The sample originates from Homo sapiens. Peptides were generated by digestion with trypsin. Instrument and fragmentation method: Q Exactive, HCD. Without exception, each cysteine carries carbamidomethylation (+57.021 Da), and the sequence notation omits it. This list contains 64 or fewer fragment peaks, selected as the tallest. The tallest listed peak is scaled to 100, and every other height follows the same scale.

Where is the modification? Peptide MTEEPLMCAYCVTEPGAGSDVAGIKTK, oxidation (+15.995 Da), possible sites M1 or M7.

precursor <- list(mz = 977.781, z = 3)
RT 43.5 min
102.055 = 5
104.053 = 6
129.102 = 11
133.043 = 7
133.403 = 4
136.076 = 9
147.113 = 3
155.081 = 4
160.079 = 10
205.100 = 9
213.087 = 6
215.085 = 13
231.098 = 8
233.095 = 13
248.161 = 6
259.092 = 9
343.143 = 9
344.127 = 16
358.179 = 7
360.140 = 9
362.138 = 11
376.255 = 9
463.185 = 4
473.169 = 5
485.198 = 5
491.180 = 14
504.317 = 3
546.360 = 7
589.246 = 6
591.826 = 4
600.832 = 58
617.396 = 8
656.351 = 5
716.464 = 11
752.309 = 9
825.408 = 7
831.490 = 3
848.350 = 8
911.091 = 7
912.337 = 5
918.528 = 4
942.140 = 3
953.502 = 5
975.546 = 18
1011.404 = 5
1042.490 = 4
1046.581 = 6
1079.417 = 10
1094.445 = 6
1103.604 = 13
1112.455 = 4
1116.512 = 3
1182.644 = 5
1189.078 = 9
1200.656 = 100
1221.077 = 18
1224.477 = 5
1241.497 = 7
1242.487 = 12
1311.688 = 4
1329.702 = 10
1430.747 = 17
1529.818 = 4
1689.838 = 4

M7 is the modified position, so the peptide reads MTEEPLM(+15.99)CAYCVTEPGAGSDVAGIKTK. Putting the modification on M7 matches b2 at 233.095, b4 at 491.180 and y23^2 at 1221.077; putting it on M1 does not.

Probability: 99%
Marked peaks: 147.113 is y1 +K | 248.161 is y2 +T | 376.255 is y3 +K | 546.360 is y5 +GI | 617.396 is y6 +A | 716.464 is y7 +V | 831.490 is y8 +D | 918.528 is y9 +S | 975.546 is y10 +G | 1046.581 is y11 +A | 1103.604 is y12 +G | 1200.656 is y13 +P | 600.832 is y13^2 | 1329.702 is y14 +E | 1430.747 is y15 +T | 1529.818 is y16 +V | 1689.838 is y17 +C | 1042.490 is y20^2 +CAY | 1221.077 is y23^2 +PLM(+15.99) | 233.095 is b2 +MT | 362.138 is b3 +E | 491.180 is b4 +E | 848.350 is b7 +PLM(+15.99) | 1079.417 is b9 +CA | 1242.487 is b10 +Y | 129.102 is y1-18 | 1182.644 is y13-18 | 591.826 is y13-18^2 | 1311.688 is y14-18 | 656.351 is y14-18^2 | 1189.078 is y23-64^2 | 215.085 is b2-18 | 344.127 is b3-18 | 473.169 is b4-18 | 1224.477 is b10-18 | 205.100 is a2 | 463.185 is a4 | 155.081 is int(PG) | 213.087 is int(TE-18) | 231.098 is int(TE) | 259.092 is int(EE) | 358.179 is int(PLM(+15.99)) | 360.140 is int(TEE) | 485.198 is int(PGAGSD) | 589.246 is int(PLM(+15.99)CA) | 752.309 is int(PLM(+15.99)CAY) | 102.055 is E immonium | 104.053 is M immonium | 133.043 is C(cam) immonium | 136.076 is Y immonium